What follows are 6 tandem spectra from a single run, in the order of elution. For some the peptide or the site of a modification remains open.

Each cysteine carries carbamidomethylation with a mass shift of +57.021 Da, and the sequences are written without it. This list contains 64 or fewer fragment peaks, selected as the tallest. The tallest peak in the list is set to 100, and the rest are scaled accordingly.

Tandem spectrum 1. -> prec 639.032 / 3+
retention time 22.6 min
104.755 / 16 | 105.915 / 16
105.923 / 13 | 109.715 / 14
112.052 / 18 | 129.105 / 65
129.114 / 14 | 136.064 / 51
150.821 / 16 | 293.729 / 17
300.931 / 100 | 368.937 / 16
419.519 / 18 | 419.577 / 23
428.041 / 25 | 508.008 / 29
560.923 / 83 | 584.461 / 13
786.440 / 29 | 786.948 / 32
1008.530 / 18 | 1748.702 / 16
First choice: unknown

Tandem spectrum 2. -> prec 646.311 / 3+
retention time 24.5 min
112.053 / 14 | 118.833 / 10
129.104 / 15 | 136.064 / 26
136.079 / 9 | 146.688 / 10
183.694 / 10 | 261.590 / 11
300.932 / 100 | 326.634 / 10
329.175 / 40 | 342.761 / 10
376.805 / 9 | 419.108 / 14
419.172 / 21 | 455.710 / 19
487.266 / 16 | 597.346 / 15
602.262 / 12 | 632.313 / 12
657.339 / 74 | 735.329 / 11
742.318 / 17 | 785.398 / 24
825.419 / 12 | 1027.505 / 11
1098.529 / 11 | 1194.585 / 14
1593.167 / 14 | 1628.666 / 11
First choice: no peptide assigned

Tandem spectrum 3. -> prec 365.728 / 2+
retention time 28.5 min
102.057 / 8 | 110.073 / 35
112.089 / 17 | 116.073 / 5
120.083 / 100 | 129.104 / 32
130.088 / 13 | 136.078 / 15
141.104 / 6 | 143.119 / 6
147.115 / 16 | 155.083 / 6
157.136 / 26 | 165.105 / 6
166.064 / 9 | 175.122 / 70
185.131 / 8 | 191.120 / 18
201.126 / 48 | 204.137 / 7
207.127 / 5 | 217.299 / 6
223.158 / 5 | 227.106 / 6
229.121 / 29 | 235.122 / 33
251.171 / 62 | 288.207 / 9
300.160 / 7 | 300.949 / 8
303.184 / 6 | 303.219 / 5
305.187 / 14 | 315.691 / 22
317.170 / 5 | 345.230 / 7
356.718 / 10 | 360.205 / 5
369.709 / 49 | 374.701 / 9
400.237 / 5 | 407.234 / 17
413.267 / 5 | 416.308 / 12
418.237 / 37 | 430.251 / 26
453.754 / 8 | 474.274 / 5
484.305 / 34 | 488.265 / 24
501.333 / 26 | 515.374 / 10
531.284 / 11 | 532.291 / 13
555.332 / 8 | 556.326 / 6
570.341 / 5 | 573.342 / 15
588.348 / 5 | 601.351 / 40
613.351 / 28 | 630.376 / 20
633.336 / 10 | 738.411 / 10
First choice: TGARGLR (prob. 0.40) / none of these (prob. 0.60)
Annotated peaks:
175.122  y1
251.171  y4++
484.305  y4-NH3
501.333  y4
112.089  Imm-R-NH3
356.718  parent-H2O++
288.207  y2
345.230  y3
556.326  b6

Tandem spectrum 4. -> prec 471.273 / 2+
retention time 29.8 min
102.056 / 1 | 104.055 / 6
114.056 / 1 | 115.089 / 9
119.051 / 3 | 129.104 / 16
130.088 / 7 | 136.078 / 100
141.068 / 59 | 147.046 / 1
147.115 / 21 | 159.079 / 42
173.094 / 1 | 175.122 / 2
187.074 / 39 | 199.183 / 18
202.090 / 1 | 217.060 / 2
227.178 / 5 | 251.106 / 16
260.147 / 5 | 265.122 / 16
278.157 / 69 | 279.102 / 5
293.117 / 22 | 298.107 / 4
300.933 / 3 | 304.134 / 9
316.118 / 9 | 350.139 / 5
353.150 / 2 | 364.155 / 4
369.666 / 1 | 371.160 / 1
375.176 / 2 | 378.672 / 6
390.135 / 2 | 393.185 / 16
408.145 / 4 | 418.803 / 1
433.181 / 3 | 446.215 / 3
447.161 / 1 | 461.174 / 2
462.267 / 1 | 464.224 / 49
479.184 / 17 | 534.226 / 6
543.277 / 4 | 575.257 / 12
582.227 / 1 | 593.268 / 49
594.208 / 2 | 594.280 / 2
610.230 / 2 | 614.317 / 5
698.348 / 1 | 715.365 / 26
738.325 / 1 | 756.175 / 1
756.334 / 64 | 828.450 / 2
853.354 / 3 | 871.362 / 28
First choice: unassigned

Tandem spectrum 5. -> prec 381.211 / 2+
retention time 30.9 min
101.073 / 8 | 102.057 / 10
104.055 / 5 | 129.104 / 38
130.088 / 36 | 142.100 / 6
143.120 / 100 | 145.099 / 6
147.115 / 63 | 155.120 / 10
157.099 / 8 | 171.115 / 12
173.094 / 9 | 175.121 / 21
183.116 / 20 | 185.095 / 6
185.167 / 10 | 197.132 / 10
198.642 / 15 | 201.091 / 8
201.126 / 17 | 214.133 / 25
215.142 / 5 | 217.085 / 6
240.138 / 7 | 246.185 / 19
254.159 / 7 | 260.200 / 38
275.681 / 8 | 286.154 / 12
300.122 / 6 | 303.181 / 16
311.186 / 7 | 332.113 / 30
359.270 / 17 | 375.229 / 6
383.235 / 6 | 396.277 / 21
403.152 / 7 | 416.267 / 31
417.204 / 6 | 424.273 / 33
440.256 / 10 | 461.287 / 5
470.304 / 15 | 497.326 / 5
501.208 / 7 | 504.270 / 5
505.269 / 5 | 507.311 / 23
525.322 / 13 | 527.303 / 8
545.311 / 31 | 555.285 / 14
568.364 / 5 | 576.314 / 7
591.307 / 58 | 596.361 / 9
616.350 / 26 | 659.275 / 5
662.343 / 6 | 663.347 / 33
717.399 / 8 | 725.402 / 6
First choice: GISEDIK (prob. 0.85) / none of these (prob. 0.15)
Calculated mass: 760.3967 Da | Matched intensity: 39%
Annotated peaks:
143.120  a2
147.115  y1
591.307  y5
129.104  y1-H2O
260.200  y2
130.088  y1-NH3
332.113  int. SED
171.115  b2
102.057  Imm-E
240.138  b3-H2O
375.229  y3
504.270  y4
Probably co-isolated: RGPITAEIQR, 3+, precursor 380.89. Ions: y1 175.121, b2 214.133, y2 303.181, b3 311.186, y3 416.267, b4 424.273, b5 525.322, y4 545.311, b6 596.361, y5 616.350, y6 717.399, b7 725.402

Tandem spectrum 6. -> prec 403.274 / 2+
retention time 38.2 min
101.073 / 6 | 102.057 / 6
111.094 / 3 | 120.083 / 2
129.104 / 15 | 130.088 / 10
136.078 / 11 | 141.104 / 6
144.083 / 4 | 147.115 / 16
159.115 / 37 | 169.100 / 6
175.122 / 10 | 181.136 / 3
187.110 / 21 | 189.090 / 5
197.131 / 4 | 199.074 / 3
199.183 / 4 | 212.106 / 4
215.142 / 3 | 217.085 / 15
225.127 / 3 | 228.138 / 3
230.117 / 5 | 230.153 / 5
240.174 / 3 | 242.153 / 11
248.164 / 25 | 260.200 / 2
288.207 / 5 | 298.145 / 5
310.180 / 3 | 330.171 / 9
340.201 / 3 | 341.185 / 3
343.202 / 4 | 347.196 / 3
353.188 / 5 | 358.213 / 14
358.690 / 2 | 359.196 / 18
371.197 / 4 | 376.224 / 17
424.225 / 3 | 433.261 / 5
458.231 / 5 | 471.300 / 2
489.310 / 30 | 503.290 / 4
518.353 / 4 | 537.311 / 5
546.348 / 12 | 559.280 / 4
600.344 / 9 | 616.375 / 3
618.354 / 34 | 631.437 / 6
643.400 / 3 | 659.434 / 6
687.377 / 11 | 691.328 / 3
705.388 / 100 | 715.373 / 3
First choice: not identified

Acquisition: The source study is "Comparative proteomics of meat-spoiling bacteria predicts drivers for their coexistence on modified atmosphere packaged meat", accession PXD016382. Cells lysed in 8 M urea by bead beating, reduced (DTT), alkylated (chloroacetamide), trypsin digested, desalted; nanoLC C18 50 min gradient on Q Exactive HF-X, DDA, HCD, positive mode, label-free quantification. Experimental condition: material: bacterial cells; medium: meat simulation medium; time: exponential growth phase. Digested with trypsin. MS instrument: Q Exactive HF-X | fragmentation: HCD.